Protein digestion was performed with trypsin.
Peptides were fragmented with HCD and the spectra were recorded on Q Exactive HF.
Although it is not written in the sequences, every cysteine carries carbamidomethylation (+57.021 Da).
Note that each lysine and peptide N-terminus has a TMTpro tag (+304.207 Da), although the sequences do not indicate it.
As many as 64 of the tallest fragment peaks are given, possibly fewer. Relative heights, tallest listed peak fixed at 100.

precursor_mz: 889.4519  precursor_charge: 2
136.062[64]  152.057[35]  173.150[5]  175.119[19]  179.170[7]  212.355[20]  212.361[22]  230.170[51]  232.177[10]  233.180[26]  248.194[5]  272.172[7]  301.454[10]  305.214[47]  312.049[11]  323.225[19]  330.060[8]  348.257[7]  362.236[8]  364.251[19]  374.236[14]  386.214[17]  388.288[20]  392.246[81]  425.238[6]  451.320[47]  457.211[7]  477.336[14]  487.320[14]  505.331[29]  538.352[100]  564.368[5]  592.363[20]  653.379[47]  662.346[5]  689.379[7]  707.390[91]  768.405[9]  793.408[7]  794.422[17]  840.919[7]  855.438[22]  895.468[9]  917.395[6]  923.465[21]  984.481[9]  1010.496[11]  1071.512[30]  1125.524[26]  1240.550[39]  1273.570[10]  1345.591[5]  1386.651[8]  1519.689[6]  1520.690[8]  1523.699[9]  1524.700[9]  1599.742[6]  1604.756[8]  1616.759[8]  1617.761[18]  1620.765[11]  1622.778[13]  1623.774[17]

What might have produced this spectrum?
SLSDSESDDSK (99%)

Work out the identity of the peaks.
whole tag: 305.214
a(1): 364.251
b(1): 392.246
y(1): 451.320
a(2): 477.336
b(2)-H2O: 487.320
b(2): 505.331
y(2): 538.352
a(3): 564.368
b(3): 592.363
y(3): 653.379
b(4)-H2O: 689.379
b(4): 707.390
y(4): 768.405
b(5): 794.422
y(5): 855.438
a(6): 895.468
b(6): 923.465
y(6): 984.481
b(7): 1010.496
y(7): 1071.512
b(8): 1125.524
b(9): 1240.550
y(9): 1273.570
y(10): 1386.651

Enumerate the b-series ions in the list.
b1, b2, b3, b4, b5, b6, b7, b8 and b9.